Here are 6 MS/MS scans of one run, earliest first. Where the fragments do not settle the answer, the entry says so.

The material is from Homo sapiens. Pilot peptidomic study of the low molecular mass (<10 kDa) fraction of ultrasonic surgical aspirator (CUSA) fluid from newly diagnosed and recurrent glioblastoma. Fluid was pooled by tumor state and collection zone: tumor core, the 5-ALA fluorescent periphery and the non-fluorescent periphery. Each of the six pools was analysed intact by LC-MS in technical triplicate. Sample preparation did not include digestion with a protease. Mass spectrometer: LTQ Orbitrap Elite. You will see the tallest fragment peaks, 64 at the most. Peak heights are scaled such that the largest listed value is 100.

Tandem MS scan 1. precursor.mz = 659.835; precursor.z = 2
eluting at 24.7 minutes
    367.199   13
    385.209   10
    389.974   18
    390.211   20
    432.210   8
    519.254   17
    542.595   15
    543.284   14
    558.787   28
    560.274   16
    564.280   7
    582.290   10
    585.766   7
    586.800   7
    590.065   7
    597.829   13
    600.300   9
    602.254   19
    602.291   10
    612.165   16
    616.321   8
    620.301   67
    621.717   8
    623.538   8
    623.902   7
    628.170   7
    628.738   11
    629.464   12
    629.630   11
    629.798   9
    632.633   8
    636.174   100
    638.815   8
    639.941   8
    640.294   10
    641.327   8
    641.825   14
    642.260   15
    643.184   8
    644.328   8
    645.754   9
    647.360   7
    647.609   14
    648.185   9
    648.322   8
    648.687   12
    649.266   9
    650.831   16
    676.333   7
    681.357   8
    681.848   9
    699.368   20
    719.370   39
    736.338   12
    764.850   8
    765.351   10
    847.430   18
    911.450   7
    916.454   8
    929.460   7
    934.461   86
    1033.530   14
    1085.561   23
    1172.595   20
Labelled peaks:
- y3, 390.21
- y4, 519.25
- y5, 620.30
- y6, 719.37
- y7, 847.43
- y8, 934.46
- y9, 1033.53
- y11²⁺, 616.32
- b4, 385.21
- b6, 600.30
- b7, 699.37
- b9, 929.46
- b10, 1085.56
- b10²⁺, 543.28
- b11, 1172.60
- b11²⁺, 586.80
- y5-H2O, 602.29
- y8-H2O, 916.45
- y10-H2O²⁺, 558.79
- b4-H2O, 367.20
- b6-H2O, 582.29
- b7-H2O, 681.36
- b9-H2O, 911.45
- prec-H2O²⁺, 650.83
Hits:
1) SPTVSQVTERSQ, 0.99
Molecular formula: C53H91N17O22
Matched intensity: 49%
Protein: Ankyrin-1 (ANK1, P16157)

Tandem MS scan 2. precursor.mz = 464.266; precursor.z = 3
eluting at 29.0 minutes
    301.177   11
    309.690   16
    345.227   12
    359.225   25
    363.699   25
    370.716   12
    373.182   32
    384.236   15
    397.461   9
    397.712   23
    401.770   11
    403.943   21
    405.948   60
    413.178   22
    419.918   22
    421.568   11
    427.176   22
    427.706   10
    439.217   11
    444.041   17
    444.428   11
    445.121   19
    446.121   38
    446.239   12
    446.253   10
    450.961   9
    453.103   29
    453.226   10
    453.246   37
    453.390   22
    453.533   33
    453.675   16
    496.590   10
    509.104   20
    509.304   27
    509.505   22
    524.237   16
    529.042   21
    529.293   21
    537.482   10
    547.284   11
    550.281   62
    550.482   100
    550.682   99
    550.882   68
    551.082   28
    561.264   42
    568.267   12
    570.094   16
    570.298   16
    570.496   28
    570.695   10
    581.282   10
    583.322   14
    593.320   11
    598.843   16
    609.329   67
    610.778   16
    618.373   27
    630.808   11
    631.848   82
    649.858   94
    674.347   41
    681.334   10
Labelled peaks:
- y4, 446.24
- y5, 561.26
- y6, 674.35
- y11²⁺, 583.32
- y12²⁺, 631.85
- y12³⁺, 421.57
- b6, 618.37
- b6²⁺, 309.69
- b7²⁺, 359.23
- b6-NH3²⁺, 301.18
Hits:
1) KPGVVHVIDVDRG, 0.99
Molecular formula: C61H103N19O18
Matched intensity: 17%
Protein: Aquaporin-4 (AQP4, P55087)

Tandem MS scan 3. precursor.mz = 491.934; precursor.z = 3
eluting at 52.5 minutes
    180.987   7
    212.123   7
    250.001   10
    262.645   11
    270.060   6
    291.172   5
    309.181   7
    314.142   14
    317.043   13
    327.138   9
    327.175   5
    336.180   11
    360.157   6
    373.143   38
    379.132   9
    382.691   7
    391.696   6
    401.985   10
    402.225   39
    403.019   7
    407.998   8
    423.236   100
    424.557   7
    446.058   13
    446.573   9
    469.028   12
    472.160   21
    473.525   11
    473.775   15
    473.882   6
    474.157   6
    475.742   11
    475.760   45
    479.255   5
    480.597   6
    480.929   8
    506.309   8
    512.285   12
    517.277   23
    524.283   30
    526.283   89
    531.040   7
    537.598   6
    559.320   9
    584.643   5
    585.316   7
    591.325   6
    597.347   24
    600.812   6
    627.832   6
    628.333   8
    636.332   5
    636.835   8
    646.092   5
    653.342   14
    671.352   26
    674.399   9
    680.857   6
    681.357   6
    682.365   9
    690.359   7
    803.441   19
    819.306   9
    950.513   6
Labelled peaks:
- y4, 423.24
- y4²⁺, 212.12
- y5, 524.28
- y5²⁺, 262.65
- y6, 671.35
- y6²⁺, 336.18
- y13²⁺, 680.86
- b5, 506.31
- b7, 674.40
- b8, 803.44
- b8²⁺, 402.23
- b9, 950.51
- b9²⁺, 475.76
- b10²⁺, 526.28
- y6-H2O, 653.34
- y6-H2O²⁺, 327.18
- y7-H2O²⁺, 391.70
- y9-H2O²⁺, 475.74
- y11-H2O²⁺, 600.81
- y12-H2O²⁺, 636.33
- b10-H2O²⁺, 517.28
- y12-H2O²⁺ 13C, 636.84
- y13²⁺ 13C, 681.36
Hits:
1) LAAHLPAEFTPAVH, 0.90
Molecular formula: C69H104N18O18
Matched intensity: 55%
Protein: Hemoglobin subunit alpha (HBA1, P69905)

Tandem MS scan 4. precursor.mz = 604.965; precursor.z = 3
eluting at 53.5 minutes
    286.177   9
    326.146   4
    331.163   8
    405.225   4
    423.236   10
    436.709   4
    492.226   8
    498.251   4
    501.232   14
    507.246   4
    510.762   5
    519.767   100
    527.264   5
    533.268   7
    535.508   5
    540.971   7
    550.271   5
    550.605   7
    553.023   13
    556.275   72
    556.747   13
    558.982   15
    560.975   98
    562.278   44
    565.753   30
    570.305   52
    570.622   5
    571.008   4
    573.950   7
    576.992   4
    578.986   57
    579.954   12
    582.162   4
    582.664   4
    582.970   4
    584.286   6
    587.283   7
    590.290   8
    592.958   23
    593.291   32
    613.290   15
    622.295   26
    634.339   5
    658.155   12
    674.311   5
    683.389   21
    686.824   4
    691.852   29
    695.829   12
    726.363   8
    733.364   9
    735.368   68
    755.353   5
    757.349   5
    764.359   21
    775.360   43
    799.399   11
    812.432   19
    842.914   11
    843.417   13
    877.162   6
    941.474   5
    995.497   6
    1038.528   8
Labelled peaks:
- y3, 286.18
- y4, 423.24
- y5, 570.31
- y6, 683.39
- y7, 812.43
- y8, 941.47
- y9, 1038.53
- y9²⁺, 519.77
- y11²⁺, 634.34
- y12²⁺, 691.85
- y13²⁺, 735.37
- y14²⁺, 799.40
- y14³⁺, 533.27
- y15²⁺, 842.91
- y15³⁺, 562.28
- b7, 674.31
- b8, 775.36
- b9²⁺, 436.71
- b10²⁺, 501.23
- b11²⁺, 565.75
- b12²⁺, 622.30
- b13²⁺, 695.83
- b14²⁺, 764.36
- y4-H2O, 405.23
- y9-H2O²⁺, 510.76
- y13-H2O²⁺, 726.36
- b4-H2O, 326.15
- b8-H2O, 757.35
- b10-H2O²⁺, 492.23
- b11-H2O²⁺, 556.75
- b12-H2O²⁺, 613.29
- b13-H2O²⁺, 686.82
- b14-H2O²⁺, 755.35
- SDK internal, 331.16
- ELFH internal, 527.26
- y15²⁺ 13C, 843.42
Hits:
1) GASQSDKTPEELFHPLG, 0.99
Molecular formula: C79H121N21O28
Matched intensity: 60%
Protein: Solute carrier family 2, facilitated glucose transporter member 1 (SLC2A1, P11166)

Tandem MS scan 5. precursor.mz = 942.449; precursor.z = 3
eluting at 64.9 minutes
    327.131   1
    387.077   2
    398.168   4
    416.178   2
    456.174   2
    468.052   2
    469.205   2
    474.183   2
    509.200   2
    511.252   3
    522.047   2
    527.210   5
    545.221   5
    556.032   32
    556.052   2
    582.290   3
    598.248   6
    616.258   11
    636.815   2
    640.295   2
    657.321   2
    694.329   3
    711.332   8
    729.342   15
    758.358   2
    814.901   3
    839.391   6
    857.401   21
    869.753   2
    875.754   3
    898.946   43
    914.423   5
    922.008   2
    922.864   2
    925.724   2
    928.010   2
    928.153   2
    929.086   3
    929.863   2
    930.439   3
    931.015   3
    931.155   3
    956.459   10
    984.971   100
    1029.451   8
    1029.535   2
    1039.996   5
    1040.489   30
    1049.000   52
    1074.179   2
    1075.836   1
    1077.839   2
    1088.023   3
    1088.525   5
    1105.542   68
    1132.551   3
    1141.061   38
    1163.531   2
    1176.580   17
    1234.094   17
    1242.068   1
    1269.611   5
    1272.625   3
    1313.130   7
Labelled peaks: none
Hits: not identified

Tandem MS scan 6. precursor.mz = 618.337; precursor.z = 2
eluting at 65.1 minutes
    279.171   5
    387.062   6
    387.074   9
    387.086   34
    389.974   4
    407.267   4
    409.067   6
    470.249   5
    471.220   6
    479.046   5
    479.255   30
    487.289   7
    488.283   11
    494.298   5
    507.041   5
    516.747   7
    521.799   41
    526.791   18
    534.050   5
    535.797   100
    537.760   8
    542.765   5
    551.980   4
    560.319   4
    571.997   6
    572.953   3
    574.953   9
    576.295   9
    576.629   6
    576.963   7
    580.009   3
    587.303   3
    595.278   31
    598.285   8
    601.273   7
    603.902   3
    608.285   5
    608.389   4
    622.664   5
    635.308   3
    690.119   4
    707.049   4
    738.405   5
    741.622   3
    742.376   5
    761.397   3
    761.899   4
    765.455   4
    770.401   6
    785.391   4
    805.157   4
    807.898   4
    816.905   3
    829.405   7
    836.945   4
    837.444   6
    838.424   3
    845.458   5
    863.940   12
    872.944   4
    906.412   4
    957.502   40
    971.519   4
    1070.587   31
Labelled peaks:
- y2, 279.17
- y3, 407.27
- y4, 494.30
- y7, 765.46
- b5, 471.22
- b8, 742.38
- b9, 829.41
- b10, 957.50
- b10²⁺, 479.26
- b11, 1070.59
- b11²⁺, 535.80
- b10-H2O²⁺, 470.25
- b11-H2O²⁺, 526.79
Hits:
1) GVDAQGTLSKIF, 0.90
Molecular formula: C55H90N14O18
Matched intensity: 42%
Protein: Myelin basic protein (MBP, P02686)